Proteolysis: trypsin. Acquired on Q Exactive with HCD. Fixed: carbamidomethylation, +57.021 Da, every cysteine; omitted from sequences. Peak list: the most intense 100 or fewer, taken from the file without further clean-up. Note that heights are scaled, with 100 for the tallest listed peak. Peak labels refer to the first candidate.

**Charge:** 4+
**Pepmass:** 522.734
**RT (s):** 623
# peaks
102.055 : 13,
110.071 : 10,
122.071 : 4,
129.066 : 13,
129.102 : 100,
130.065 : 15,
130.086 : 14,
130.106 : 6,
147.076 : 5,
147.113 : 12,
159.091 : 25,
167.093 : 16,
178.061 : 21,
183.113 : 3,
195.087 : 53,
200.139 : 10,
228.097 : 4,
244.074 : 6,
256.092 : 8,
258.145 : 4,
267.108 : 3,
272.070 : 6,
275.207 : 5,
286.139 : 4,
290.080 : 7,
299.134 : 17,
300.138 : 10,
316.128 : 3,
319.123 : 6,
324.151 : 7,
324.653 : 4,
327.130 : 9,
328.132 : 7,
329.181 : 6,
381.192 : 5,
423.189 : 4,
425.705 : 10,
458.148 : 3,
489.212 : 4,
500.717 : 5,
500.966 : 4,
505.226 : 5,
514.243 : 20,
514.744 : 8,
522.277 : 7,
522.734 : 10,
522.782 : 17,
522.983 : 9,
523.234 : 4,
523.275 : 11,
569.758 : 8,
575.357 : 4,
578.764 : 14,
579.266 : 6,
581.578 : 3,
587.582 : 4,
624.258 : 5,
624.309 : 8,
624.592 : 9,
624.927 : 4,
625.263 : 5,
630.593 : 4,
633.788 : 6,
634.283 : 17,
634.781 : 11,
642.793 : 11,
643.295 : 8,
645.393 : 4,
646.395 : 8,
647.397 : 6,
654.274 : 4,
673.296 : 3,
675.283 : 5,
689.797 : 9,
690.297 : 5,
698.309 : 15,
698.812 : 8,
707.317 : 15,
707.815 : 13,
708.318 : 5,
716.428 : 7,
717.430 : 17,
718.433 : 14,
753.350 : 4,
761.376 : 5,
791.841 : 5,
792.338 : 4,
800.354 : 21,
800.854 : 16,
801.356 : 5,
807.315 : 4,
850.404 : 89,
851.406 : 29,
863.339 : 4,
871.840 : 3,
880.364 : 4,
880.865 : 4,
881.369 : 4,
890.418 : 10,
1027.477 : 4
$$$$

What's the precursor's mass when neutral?
In daltons, 2086.907, from (m/z − 1.00728) × 4.

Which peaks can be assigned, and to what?
mz,ion
102.06,immonium E
110.07,immonium H
129.10,y1-H2O
130.09,y1-NH3
130.11,y1-H2O iso1
147.11,y1
159.09,immonium W
183.11,b2-NH3
200.14,b2
258.15,y2-H2O
329.18,b3
381.19,y6^2
489.21,b4
514.24,y8^2
514.74,y8^2 iso1
522.73,p^4
522.98,p^4 iso1
523.23,p^4 iso2
569.76,y9-H2O^2
578.76,y9^2
579.27,y9^2 iso1
633.79,y10-H2O^2
634.28,y10-NH3^2
634.78,y10-NH3^2 iso1
642.79,y10^2
643.30,y10^2 iso1
698.31,y11-H2O^2
698.81,y11-H2O^2 iso1
707.32,y11^2
707.82,y11^2 iso1
708.32,y11^2 iso2
761.38,y6
791.84,y12-NH3^2
792.34,y12-NH3^2 iso1
800.35,y12^2
800.85,y12^2 iso1
801.36,y12^2 iso2
880.36,y13^2
880.87,y13^2 iso1
881.37,y13^2 iso2
890.42,y7
1027.48,y8

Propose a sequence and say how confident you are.
AKECWEQEHEEREAEK (prob. 0.99)

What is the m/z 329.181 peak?
The peak at m/z 329.181 is the ion b3, which here means the first 3 residues (AKE), charge 1+.

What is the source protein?
Troponin I, slow skeletal muscle (TNNI1, P19237), residues 26 to 41.

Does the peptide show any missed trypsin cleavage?
Yes, 2: after K2 and R12.

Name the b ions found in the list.
b2, b3 and b4.